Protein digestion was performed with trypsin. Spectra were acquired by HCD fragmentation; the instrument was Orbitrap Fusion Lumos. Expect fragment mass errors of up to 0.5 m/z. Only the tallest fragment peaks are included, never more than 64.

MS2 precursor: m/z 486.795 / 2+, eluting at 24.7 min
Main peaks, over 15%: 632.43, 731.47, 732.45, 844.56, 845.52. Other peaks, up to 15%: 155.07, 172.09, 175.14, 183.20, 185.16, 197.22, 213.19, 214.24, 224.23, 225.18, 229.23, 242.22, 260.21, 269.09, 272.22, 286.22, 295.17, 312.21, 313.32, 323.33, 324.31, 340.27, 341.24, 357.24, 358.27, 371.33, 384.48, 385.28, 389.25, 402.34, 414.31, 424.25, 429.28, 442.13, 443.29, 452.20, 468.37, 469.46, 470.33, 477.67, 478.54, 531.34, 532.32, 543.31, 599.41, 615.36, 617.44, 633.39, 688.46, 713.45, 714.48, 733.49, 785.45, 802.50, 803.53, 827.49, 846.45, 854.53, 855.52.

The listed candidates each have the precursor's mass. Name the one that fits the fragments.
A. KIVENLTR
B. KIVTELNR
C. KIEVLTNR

B, KIVTELNR. Looking at matched b and y ions, we get 8 for A, 10 for B and 6 for C.

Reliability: 0.99
Labelled peaks: 175.14 (y1) | 402.34 (y3) | 531.34 (y4) | 632.43 (y5) | 731.47 (y6) | 844.56 (y7) | 242.22 (b2) | 341.24 (b3) | 385.28 (y3-NH3) | 713.45 (y6-H2O) | 714.48 (y6-NH3) | 224.23 (b2-H2O) | 225.18 (b2-NH3) | 323.33 (b3-H2O) | 214.24 (a2) | 313.32 (a3) | 532.32 (y4 13C) | 633.39 (y5 13C) | 732.45 (y6 13C) | 845.52 (y7 13C)